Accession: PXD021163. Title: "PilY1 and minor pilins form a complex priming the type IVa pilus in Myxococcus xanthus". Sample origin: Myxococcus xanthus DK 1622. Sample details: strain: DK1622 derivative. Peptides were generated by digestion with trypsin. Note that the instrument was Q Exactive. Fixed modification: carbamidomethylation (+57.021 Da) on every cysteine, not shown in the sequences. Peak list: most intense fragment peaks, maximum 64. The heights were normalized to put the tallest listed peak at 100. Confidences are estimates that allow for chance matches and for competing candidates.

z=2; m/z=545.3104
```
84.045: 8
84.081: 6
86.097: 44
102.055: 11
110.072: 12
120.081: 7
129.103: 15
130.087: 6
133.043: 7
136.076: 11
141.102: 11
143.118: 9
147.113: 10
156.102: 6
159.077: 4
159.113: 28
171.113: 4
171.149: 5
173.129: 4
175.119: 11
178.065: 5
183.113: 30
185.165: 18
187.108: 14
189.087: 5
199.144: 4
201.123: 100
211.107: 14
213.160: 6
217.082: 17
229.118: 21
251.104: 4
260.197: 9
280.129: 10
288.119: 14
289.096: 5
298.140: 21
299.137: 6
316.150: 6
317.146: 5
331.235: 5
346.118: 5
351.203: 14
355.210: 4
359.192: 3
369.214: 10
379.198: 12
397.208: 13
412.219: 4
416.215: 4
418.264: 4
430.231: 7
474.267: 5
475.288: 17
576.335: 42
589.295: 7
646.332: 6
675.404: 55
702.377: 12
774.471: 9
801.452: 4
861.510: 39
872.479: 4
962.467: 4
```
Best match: EVSVVTGSALK (99%)
Monoisotopic mass: 1088.6077 Da
Intensity explained: 63%
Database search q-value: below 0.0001
Source protein: Phenylalanine--tRNA ligase beta subunit (pheT, Q1D6D9)
Location: 189-199
Species: Myxococcus xanthus
Residues whose order the peaks leave open: E1-V2
What each peak is: [(84.045, "imm(E-H2O)"), (84.081, "imm(K-NH3)"), (86.097, "imm(L/I)"), (102.055, "a1"), (129.103, "y1-H2O"), (130.087, "y1-NH3"), (147.113, "y1"), (159.077, "int TG"), (159.113, "int VS-CO"), (171.149, "int VV-CO"), (187.108, "int VS"), (199.144, "int VV"), (201.123, "a2"), (211.107, "b2-H2O"), (229.118, "b2"), (260.197, "y2"), (298.140, "b3-H2O"), (316.150, "b3"), (317.146, "int TGSA"), (331.235, "y3"), (397.208, "b4-H2O"), (418.264, "y4"), (475.288, "y5"), (576.335, "y6"), (675.404, "y7"), (774.471, "y8"), (861.510, "y9")]